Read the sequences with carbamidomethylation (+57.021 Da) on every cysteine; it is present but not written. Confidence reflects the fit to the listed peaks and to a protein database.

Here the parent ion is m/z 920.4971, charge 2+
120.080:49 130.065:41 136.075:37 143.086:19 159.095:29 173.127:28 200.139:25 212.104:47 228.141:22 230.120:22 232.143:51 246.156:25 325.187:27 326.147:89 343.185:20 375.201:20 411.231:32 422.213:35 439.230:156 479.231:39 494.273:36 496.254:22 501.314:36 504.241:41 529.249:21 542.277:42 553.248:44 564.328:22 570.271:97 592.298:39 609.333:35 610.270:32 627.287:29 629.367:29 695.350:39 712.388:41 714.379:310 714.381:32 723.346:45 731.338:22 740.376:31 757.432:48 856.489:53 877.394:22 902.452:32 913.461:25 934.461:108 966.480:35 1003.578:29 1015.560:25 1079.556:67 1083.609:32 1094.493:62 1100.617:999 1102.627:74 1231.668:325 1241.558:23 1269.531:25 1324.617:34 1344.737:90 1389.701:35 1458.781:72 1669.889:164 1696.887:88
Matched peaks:
232.143  y_2 +GR
501.314  y_5 +VAV
629.367  y_6 +Q
757.432  y_7 +Q
856.489  y_8 +V
1003.578  y_9 +F
1100.617  y_10 +P
1231.668  y_11 +M
1344.737  y_12 +L
1458.781  y_13 +N
1669.889  y_15 +PN
496.254  b_5
609.333  b_6 +L
740.376  b_7 +M
1083.609  y_10-NH3
479.231  b_5-NH3
592.298  b_6-NH3
723.346  b_7-NH3
966.480  b_9-H2O
212.104  int PN
325.187  int IPN
326.147  int PNN
375.201  int FVQ
439.230  int IPNN
570.271  int PNNLM
120.080  imm. F
Ranking:
* GIPNNLMPFVQQVAVGR [confident, 99%]
Theoretical neutral mass: 1838.9825 Da; Error: -1.6 ppm; Share of listed intensity explained: 61%; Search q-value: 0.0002; Order not fixed by the main ion series: G1-I2, P3-N4, V13-V15, G16-R17

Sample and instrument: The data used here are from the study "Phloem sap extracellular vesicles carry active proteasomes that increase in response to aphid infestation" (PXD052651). The sample under study is from Cucumis melo var. momordica. Sample details: material: phloem sap extracellular vesicles. The protease here was trypsin. The instrument was TripleTOF 5600.